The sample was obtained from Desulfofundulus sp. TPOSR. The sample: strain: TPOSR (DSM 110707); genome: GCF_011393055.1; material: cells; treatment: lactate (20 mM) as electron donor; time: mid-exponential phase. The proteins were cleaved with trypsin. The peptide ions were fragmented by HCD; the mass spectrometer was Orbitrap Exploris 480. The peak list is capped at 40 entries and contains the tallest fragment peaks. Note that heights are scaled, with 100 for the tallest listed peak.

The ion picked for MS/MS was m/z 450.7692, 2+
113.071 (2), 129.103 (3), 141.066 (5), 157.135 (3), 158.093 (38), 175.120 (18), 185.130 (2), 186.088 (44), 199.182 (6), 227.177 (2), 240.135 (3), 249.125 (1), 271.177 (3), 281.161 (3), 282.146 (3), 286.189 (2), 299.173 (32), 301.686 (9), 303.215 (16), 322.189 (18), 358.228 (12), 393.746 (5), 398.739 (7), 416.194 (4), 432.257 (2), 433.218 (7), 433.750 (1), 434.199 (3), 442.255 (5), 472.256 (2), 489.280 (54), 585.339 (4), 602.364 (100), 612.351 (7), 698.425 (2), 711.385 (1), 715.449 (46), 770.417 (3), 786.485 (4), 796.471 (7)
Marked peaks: 157.14 internal AI-CO, 158.09 a2, 175.12 y1, 185.13 internal AI, 186.09 b2, 199.18 internal II-CO, 227.18 internal II, 271.18 a3, 281.16 b3-H2O, 282.15 b3-NH3, 286.19 y2-NH3, 299.17 b3, 301.69 y5 2+, 303.22 y2, 358.23 y6 2+, 393.75 y7 2+, 432.26 y3, 442.26 precursor-NH3 2+, 472.26 y4-NH3, 489.28 y4, 585.34 y5-NH3, 602.36 y5, 698.43 y6-NH3, 715.45 y6, 786.49 y7
Top candidate: NAIIGEKR
P(correct): 99%
Formula: C38H69N13O12 | Mass error: +5.5 ppm | Cleavages seen: 7 of 7 | Termini: one end was not made by the enzyme